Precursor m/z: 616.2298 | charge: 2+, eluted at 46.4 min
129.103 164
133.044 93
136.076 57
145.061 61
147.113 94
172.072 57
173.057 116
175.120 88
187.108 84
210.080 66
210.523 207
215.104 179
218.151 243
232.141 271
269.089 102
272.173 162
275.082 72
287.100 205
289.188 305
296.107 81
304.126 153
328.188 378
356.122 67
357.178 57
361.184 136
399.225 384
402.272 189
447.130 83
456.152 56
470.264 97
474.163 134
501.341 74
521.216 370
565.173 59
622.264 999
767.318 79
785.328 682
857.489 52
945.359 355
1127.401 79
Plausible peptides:
* DGNC[+57.0215]YTC[+57.0215]EGR | 99%
Modified residues: carbamidomethylation on C4 and carbamidomethylation on C7
Elemental formula: C46H70N16O20S2
Calculated mass: 1230.4394 Da
Share of listed intensity explained: 53%
Cleavages seen: 8 of 9
Observed mass: 1230.445 Da
Stretches of unproven order: D1-G2
Peaks accounted for:
129.103 164 unassigned
133.044 93 imm C(cam)
136.076 57 imm Y
145.061 61 a2
147.113 94 unassigned
172.072 57 internal GN
173.057 116 b2
175.120 88 y1
187.108 84 unassigned
210.080 66 unassigned
210.523 207 unassigned
215.104 179 unassigned
218.151 243 unassigned
232.141 271 y2
269.089 102 b3-H2O
272.173 162 unassigned
275.082 72 internal NC[+57.0215]
287.100 205 b3
289.188 305 unassigned
296.107 81 unassigned
304.126 153 unassigned
328.188 378 unassigned
356.122 67 unassigned
357.178 57 unassigned
361.184 136 y3
399.225 384 unassigned
402.272 189 unassigned
447.130 83 b4
456.152 56 unassigned
470.264 97 unassigned
474.163 134 unassigned
501.341 74 unassigned
521.216 370 y4
565.173 59 unassigned
622.264 999 y5
767.318 79 y6-H2O
785.328 682 y6
857.489 52 unassigned
945.359 355 y7
1127.401 79 unassigned

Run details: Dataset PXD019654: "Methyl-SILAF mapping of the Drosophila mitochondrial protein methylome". Taxonomy: Drosophila melanogaster. The study maps mitochondrial protein methylation in Drosophila larvae using stable isotope labelling of amino acids in flies (methyl-SILAF) on holidic food. These runs appear to test whether folate species contribute methyl groups to proteins: larvae were fed heavy-labelled serine and total lysates were compared with a background run. Proteolysis: trypsin. Frag. method: HCD.